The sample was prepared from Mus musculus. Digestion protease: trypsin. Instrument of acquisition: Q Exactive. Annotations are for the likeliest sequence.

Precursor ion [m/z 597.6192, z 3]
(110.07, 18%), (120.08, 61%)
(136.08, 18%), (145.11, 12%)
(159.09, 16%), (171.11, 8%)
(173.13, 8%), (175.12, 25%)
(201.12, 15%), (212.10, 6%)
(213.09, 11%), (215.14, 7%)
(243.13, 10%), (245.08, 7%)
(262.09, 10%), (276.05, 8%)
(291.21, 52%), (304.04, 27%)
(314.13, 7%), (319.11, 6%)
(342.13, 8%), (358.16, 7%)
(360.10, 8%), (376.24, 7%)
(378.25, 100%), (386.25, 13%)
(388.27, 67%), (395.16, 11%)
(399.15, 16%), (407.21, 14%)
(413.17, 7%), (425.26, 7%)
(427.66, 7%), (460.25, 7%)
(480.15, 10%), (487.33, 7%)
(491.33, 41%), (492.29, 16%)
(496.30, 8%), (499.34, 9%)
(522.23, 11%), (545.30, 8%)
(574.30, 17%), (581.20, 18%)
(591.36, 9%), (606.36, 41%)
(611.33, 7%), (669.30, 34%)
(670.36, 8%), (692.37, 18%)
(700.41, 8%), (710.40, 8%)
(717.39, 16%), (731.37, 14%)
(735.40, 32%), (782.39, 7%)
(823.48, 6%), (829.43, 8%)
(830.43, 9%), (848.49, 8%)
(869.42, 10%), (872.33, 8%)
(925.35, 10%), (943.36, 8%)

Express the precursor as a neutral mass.
It comes to 1789.836 Da, via (m/z − 1.00728) × 3.

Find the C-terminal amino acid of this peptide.
K (lysine).

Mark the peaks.
y1 +K[iTRAQ4plex] at 291.21, y2 +S at 378.25, y3 +I at 491.33, y4 +D at 606.36, y5 +E at 735.40, y6 +L at 848.49, b2 +TC[Carbamidomethyl] at 262.09, b3 +G at 319.11, b5 +FD at 581.20, b8 +FSG at 872.33, b9 +A at 943.36, y5-H2O at 717.39, b9-H2O at 925.35, internal IS-CO at 173.13, internal IS at 201.12, internal LE-CO at 215.14, internal LE at 243.13, internal ED at 245.08, internal LED at 358.16, internal C[Carbamidomethyl]GFD at 480.15, immonium F at 120.08, cleaved tag at 145.11

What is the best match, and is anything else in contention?
TC[Carbamidomethyl]GFDFSGALEDISK[iTRAQ4plex]
Posterior probability: 99%

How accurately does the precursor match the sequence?
The calculated m/z comes out at 597.6178, for an error of +2.4 ppm.

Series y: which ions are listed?
y1, y2, y3, y4, y5 and y6.